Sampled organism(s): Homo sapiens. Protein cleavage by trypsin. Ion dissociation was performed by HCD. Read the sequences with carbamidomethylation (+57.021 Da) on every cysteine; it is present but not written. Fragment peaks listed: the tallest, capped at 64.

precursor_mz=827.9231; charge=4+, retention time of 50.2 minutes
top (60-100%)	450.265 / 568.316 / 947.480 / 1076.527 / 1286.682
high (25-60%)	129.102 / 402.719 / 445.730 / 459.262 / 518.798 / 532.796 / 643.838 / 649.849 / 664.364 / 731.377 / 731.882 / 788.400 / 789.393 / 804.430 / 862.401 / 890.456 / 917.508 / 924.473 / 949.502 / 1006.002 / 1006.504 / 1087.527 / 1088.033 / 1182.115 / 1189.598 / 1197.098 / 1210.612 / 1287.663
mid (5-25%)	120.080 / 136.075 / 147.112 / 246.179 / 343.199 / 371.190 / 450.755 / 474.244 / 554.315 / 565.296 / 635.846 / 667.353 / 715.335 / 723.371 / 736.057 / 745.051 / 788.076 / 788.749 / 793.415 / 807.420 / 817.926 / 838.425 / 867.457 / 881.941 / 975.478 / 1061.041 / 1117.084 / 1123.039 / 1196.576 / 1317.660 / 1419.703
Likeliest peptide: KRDFEKIFAYYDVSKTGALEGPEVDGFVK - very high, 99%
PTMs: none
Molecular formula: C153H230N36O46
Calculated monoisotopic mass: 3307.6765 Da
Precursor mass error: -4.0 ppm
Cleavages seen: 19 of 28
Protein: Secretagogin (SCGN, O76038)
Observed mass: 3307.663 Da
Residues whose order the peaks leave open: K1-K6, D12-V13, K15-T16, G17-A18, G26-F27
Peak identities: 120.080 [imm. F] | 129.102 [y1-H2O] | 136.075 [imm. Y] | 147.112 [y1] | 246.179 [y2] | 343.199 [int(TGAL)] | 371.190 [int(GALE)] | 402.719 [b6^2] | 445.730 [y8^2] | 450.265 [y4] | 450.755 [b7-NH3^2] | 459.262 [b7^2] | 474.244 [y9^2] | 532.796 [b8^2] | 565.296 [y5] | 568.316 [b9^2] | 649.849 [b10^2] | 664.364 [y6] | 731.377 [b11^2] | 731.882 [b11^2 iso1] | 745.051 [b19^3] | 788.076 [b20^3] | 793.415 [y7] | 804.430 [b6] | 838.425 [b13^2] | 881.941 [b14^2] | 890.456 [y8] | 917.508 [b7] | 924.473 [y18^2] | 947.480 [y9] | 1006.002 [y19^2] | 1006.504 [y19^2 iso1] | 1076.527 [y10] | 1087.527 [y20^2] | 1088.033 [y20^2 iso1] | 1117.084 [b19^2] | 1123.039 [y21^2] | 1189.598 [y11] | 1196.576 [y22^2] | 1317.660 [y13]